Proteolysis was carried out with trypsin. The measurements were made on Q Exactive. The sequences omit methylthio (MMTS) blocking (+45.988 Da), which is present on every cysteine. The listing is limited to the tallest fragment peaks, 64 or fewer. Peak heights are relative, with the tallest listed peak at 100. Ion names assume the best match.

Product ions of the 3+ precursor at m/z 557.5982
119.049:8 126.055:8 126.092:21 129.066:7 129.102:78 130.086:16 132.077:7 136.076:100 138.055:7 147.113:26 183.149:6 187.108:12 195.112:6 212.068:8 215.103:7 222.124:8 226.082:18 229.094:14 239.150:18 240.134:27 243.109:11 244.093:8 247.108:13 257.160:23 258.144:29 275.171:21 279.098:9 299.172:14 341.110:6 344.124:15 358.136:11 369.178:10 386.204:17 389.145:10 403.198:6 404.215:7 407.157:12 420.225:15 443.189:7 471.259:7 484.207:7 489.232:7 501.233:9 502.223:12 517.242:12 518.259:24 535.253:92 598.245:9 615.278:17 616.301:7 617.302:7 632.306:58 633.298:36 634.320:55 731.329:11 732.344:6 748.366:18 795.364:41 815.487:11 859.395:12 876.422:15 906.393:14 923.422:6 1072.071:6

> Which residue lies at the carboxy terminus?
It is lysine (K).

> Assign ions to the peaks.
- y1, 147.113
- y2, 275.171
- y3, 404.215
- y4, 518.259
- y5, 632.306
- y6, 795.364
- y7, 923.422
- b2, 257.160
- b3, 420.225
- b4, 535.253
- b5, 634.320
- b6, 748.366
- b7, 876.422
- y1-H2O, 129.102
- y1-NH3, 130.086
- y2-NH3, 258.144
- y3-H2O, 386.204
- y4-NH3, 501.233
- y5-NH3, 615.278
- y7-NH3, 906.393
- b2-H2O, 239.150
- b2-NH3, 240.134
- b3-NH3, 403.198
- b4-H2O, 517.242
- b7-NH3, 859.395
- int DV-CO, 187.108
- int DV, 215.103
- int NE-H2O, 226.082
- int NN, 229.094
- int NQ, 243.109
- int NE, 244.093
- int YD, 279.098
- int NNE, 358.136
- int QYD, 407.157
- immonium Y, 136.076

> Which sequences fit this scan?
KQYDVNQYNNEQK
P(correct): 99%

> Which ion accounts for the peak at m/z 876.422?
Peak at m/z 876.422, assigned b7: the first 7 residues (KQYDVNQ), charge 1+.

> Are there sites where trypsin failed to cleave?
The enzyme failed to cut after K1, giving a count of 1.

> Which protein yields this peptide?
Uncharacterized protein LOC108252177 (LOC108252177, A0A3Q0IUW8), residues 138 to 150.